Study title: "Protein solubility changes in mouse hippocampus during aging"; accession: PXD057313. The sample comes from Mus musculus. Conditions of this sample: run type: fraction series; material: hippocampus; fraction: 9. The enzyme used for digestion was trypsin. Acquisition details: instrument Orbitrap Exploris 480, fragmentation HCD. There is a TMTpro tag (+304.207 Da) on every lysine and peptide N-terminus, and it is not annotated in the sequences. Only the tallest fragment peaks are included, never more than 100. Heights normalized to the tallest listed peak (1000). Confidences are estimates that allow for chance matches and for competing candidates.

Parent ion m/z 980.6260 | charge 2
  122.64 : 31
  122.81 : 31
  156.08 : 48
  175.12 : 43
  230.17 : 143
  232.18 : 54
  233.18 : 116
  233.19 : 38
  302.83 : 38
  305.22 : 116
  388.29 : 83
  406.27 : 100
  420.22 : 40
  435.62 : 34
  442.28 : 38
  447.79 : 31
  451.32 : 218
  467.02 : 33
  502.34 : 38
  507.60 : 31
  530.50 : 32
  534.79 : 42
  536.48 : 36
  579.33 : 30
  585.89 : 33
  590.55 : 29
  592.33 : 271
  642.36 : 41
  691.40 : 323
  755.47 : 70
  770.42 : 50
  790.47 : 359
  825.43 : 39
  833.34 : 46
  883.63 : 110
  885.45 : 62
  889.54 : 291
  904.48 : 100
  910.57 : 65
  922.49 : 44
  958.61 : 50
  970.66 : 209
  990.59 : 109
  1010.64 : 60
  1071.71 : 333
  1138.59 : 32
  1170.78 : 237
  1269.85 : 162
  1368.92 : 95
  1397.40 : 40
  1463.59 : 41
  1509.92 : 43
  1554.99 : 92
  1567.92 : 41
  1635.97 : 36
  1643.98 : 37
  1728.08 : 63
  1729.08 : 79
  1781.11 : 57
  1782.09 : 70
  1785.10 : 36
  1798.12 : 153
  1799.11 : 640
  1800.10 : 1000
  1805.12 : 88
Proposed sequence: TGEVVVTSKK [0.99]
PTMs: only the fixed ones
Molecular formula: C69[13C]21H157N15[15N]6O25
Calculated mass: 1959.2186 Da
Mass error: +9.6 ppm
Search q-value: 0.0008
Protein match: SRC kinase signaling inhibitor 1 (Srcin1, Q9QWI6)
Residues: 1091-1100
Species: Mus musculus
Labelled peaks: 451.32 is y1 +K, 883.63 is y2 +K, 970.66 is y3 +S, 1071.71 is y4 +T, 1170.78 is y5 +V, 585.89 is y5 2+, 1269.85 is y6 +V, 1368.92 is y7 +V, 1554.99 is y9 +GE, 406.27 is b1 +T, 592.33 is b3 +GE, 691.40 is b4 +V, 790.47 is b5 +V, 889.54 is b6 +V, 990.59 is b7 +T, 1509.92 is b9 +SK, 755.47 is b9 2+, 305.22 is whole tag